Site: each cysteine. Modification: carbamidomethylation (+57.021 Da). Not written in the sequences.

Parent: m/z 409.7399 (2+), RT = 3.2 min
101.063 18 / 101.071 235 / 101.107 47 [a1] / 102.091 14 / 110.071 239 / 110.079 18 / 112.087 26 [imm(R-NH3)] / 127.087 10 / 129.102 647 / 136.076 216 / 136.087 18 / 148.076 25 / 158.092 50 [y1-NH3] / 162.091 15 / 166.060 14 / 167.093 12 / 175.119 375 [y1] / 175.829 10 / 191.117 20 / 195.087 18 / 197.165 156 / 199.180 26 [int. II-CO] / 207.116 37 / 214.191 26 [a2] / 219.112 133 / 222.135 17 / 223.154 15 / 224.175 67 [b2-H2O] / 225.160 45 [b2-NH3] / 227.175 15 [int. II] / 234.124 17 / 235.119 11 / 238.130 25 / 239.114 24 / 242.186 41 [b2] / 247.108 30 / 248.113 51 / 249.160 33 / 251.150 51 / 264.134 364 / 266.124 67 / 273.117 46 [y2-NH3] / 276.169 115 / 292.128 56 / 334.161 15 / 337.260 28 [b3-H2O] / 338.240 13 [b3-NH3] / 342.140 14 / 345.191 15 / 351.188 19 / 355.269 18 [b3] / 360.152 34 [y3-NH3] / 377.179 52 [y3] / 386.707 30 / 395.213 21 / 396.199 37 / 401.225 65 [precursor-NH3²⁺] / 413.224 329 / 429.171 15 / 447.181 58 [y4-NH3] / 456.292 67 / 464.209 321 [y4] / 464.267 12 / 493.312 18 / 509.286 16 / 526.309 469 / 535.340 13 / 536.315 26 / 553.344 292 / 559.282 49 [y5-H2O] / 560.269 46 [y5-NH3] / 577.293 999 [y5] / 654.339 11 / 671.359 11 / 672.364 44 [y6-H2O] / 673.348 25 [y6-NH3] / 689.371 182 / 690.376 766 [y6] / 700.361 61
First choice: KIISSDR
Conf.: uncertain, 60%
Alternative assignments: KLLSSDR [outside chance, 35%]
The sequence fits with Ile and with Leu.
Precursor neutral mass: 817.465 Da

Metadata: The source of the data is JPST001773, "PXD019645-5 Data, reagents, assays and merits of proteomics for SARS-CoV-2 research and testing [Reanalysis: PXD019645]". Proteins were cut into peptides with trypsin. Measured on Orbitrap Fusion Lumos.